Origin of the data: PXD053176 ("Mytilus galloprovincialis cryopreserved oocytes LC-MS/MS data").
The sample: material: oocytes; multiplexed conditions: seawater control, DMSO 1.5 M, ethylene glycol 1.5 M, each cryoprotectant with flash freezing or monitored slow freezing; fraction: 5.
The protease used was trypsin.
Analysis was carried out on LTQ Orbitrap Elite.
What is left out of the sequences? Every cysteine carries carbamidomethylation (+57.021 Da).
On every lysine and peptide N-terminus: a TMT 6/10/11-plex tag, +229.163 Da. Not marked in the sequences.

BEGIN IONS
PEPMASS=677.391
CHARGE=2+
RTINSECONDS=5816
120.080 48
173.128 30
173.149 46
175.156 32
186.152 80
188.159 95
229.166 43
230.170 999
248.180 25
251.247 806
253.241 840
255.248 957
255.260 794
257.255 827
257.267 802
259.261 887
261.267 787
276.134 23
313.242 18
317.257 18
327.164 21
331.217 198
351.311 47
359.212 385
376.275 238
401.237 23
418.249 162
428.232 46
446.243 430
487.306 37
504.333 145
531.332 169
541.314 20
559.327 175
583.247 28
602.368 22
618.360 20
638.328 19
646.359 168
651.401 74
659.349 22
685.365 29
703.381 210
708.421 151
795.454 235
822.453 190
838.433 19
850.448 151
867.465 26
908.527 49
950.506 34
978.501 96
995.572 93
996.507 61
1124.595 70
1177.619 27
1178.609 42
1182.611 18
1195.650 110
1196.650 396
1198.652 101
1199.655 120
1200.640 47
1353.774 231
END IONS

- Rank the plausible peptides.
    ESISGFQK | 99%

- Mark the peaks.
  120.080 imm. F, 230.170 whole tag, 331.217 a1, 359.212 b1, 376.275 y1, 418.249 a2, 428.232 b2-H2O, 446.243 b2, 487.306 y2-NH3, 504.333 y2, 531.332 a3, 541.314 b3-H2O, 559.327 b3, 618.360 a4, 646.359 b4, 651.401 y3, 685.365 b5-H2O, 703.381 b5, 708.421 y4, 795.454 y5, 822.453 a6, 850.448 b6, 950.506 a7, 978.501 b7, 995.572 y7, 1353.774 parent

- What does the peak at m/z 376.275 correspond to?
  The ion y1 gives the peak at m/z 376.275; it corresponds to the last residue (K), charge 1+.